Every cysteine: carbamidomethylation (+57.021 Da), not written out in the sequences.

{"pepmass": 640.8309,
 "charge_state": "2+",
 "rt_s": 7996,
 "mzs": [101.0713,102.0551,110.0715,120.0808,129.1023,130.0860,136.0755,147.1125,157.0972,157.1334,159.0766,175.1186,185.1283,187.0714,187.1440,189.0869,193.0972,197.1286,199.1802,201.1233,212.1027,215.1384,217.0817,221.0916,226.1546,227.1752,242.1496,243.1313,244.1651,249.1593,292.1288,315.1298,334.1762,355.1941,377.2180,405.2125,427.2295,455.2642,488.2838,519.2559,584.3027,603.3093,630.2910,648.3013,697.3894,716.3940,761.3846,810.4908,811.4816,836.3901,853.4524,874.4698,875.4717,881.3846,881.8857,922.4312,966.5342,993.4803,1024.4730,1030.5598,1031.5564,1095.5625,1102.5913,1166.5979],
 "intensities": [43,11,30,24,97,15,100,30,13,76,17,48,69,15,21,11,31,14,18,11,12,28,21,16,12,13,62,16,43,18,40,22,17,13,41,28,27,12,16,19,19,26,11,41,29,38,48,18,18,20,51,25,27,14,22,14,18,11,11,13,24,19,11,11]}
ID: DAQLHLDEAIR - 0.50 or DAQLHLDEALR - 0.50
Observed mass: 1279.647 Da
Peaks accounted for for the leading candidate:
| m/z | ion |
|---|---|
| 101.0713 | immonium Q |
| 102.0551 | immonium E |
| 110.0715 | immonium H |
| 159.0766 | a2 |
| 175.1186 | y1 |
| 187.0714 | b2 |
| 315.1298 | b3 |
| 427.2295 | y7 2+ |
| 488.2838 | y4 |
| 603.3093 | y5 |
| 716.3940 | y6 |
| 853.4524 | y7 |
| 922.4312 | b8 |
| 966.5342 | y8 |

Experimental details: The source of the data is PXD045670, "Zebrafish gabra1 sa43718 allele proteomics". Origin (species): Danio rerio. The sample was digested using trypsin. Mass spectrometer: Q Exactive.